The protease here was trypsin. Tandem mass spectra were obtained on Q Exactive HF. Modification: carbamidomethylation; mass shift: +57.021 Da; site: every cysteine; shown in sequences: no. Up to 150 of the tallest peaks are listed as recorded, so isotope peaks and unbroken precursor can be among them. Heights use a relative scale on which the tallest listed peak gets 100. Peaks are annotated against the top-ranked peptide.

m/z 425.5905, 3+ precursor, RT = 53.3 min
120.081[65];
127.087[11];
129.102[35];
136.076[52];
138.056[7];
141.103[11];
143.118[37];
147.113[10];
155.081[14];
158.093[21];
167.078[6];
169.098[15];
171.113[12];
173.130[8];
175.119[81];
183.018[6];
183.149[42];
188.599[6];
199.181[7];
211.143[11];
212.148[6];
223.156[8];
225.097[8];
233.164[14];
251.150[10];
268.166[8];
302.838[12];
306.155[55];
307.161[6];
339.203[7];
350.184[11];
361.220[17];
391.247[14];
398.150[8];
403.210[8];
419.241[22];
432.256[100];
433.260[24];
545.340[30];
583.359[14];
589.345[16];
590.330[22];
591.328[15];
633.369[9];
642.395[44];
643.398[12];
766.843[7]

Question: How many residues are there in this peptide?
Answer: Its length is 12 residues.

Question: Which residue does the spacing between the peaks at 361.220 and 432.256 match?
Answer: The observed gap, 71.036, agrees with the residue mass of alanine (A), 71.037.

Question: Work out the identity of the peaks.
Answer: 175.119 = y1; 361.220 = y3; 432.256 = y4; 545.340 = y5; 642.395 = y6; 589.345 = y11 2+; 169.098 = b2; 306.155 = b3; 419.241 = b4; 633.369 = b6; 158.093 = y1-NH3; 141.103 = a2; 391.247 = a4; 183.149 = int PI-CO; 211.143 = int PI; 223.156 = int HI-CO; 251.150 = int HI; 307.161 = b3 isotope; 433.260 = y4 isotope; 643.398 = y6 isotope

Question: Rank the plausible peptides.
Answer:
1) PAHILTPIASVR - high

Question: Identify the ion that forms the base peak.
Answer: m/z 432.256 is due to y4, that is, the last 4 residues (ASVR), charge 1+.

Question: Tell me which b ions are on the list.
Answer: b2, b3, b4 and b6.